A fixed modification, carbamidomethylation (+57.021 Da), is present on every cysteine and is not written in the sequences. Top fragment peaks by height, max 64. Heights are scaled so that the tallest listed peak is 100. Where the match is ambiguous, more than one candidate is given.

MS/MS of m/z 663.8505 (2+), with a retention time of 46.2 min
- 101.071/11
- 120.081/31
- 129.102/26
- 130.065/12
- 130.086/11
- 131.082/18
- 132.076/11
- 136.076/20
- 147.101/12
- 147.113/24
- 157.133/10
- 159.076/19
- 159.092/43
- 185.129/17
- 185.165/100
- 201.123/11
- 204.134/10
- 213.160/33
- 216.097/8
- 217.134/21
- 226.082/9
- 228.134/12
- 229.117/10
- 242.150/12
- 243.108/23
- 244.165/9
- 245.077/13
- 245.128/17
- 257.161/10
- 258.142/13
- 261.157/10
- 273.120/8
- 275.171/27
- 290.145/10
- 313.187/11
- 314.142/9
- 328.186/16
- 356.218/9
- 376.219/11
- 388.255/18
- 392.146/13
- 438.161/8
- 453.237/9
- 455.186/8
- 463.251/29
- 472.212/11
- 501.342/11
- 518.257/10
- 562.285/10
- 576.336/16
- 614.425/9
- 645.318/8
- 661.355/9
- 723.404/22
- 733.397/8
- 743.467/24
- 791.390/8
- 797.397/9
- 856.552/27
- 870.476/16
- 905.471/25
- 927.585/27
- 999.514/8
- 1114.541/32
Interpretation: VLDEFFISTAGK
Confidence: 99%
Molecular formula: C62H95N13O19
Theoretical neutral mass: 1325.6867 Da
Mass error: -0.2 ppm
Matched intensity: 42%
Backbone bonds with an ion: 10 of 11
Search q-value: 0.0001
Precursor neutral mass: 1325.686 Da
Peak identities:
147.113	y(1)
204.134	y(2)
275.171	y(3)
376.219	y(4)
463.251	y(5)
576.336	y(6)
723.404	y(7)
870.476	y(8)
999.514	y(9)
1114.541	y(10)
213.160	b(2)
328.186	b(3)
129.102	y(1)-H2O
130.086	y(1)-NH3
257.161	y(3)-H2O
258.142	y(3)-NH3
185.165	a(2)
392.146	internal-DEF
120.081	immonium F

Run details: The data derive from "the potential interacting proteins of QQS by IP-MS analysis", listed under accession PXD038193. The sample was taken from Arabidopsis thaliana. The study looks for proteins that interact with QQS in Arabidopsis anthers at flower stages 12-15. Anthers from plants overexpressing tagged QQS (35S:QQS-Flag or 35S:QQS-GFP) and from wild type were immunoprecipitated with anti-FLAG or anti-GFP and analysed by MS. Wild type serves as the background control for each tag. The sample: material: anthers; time: flower stage 12-15; genotype: QQS overexpression (35S:QQS-GFP); extract: anti-GFP immunoprecipitation. The digest was prepared with trypsin. Data were collected with HCD fragmentation on LTQ.